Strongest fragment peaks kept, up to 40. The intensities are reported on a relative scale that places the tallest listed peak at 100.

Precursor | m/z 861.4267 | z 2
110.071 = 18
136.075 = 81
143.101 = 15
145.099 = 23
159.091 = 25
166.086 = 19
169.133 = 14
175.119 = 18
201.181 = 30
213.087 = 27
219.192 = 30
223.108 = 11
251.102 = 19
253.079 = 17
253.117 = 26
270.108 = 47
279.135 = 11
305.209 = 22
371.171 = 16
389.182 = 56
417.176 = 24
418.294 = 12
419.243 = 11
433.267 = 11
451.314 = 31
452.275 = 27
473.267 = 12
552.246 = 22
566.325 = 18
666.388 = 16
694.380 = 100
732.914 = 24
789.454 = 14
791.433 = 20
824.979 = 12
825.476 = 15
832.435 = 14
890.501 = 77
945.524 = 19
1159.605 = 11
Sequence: (+304.21)-FGGQPVPDGFYSF
Estimated confidence: firm
Elemental formula: C76[13C]7H112N17[15N]O22 | Theoretical neutral mass: 1720.8404 Da | Precursor error: -0.9 ppm | Bond coverage: 8 of 12 | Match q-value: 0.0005 | Protein's organism: Penaeus vannamei | Order taken from the database: P7-G9, F10-Y11
Peak annotations:
m/z 136.075: immonium Y
m/z 166.086: y1
m/z 253.117: y2
m/z 270.108: int(PDG)
m/z 305.209: tag ion
m/z 417.176: int(PDGF)
m/z 452.275: b1
m/z 566.325: b3
m/z 666.388: a4
m/z 694.380: b4
m/z 791.433: b5
m/z 890.501: b6
m/z 1159.605: b9

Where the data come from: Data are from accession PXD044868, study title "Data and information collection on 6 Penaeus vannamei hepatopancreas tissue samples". Sample origin: Penaeus vannamei. Conditions of this sample: material: hepatopancreas; treatment: white spot syndrome virus infection; time: 12 h post infection. enzyme=trypsin. The mass spectrometer used for acquisition was Q Exactive HF.